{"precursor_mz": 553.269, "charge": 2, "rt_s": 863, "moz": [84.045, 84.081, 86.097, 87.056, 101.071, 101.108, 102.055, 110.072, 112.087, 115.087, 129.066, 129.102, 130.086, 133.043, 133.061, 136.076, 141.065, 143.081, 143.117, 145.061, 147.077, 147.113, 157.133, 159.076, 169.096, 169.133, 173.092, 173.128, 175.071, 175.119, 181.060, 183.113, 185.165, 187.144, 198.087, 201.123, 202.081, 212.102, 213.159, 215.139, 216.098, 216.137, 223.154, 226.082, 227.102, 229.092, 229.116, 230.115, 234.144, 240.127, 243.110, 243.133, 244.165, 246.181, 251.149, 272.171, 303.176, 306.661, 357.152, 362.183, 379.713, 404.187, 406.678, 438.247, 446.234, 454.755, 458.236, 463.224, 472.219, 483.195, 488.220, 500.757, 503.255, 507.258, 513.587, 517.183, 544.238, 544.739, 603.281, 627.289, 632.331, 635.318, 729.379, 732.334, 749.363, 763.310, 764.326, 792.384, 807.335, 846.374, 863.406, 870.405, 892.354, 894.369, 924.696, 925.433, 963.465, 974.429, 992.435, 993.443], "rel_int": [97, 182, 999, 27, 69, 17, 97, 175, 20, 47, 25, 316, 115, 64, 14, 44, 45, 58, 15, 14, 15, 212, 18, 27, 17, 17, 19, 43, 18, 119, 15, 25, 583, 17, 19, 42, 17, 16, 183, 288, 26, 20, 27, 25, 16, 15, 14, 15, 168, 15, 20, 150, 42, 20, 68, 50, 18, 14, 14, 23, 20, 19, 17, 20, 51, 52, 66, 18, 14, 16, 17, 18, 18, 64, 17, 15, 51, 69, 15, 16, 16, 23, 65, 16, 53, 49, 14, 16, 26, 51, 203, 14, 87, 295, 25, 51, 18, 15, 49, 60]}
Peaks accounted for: y1 +K 147.113; y2 +S 234.144; y4 +C[Carbamidomethyl]I 507.258; y5 +Q 635.318; y6 +N 749.363; y7 +N 863.406; y8 +E 992.435; b2 +LE 243.133; y1-H2O 129.102; y1-NH3 130.086; y2-H2O 216.137; y6-NH3 732.334; y7-NH3 846.374; y8-H2O 974.429; y8-NH3^2+ 488.220; a2 215.139; int NNQ 357.152; int NNQC[Carbamidomethyl] 517.183; E-H2O immonium 84.045; K-NH3 immonium 84.081; L/I immonium 86.097; N immonium 87.056; Q immonium 101.071; K immonium 101.108; E immonium 102.055; C(cam) immonium 133.043; y8 iso1 993.443
Peptide call: LENNQC[Carbamidomethyl]ISK - very strong, 99%
Formula: C44H76N14O17S; Calculated monoisotopic mass: 1104.5234 Da; Cleavages seen: 7 of 8; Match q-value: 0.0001; Source protein: High cysteine membrane protein Group 2 (GL50803_0016721, A0A644FB39); Protein positions: 377-385; Species: Giardia intestinalis; Residues the ladder does not order: C6-I7

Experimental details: Biological source: Giardia lamblia ATCC 50803. Conditions of this sample: material: trophozoite cells; medium: TYI-S-33; strain: WB-C6; genotype: parental, metronidazole sensitive. Enzyme used for proteolysis: trypsin. The instrument in this experiment was Q Exactive Plus; ions were fragmented by HCD.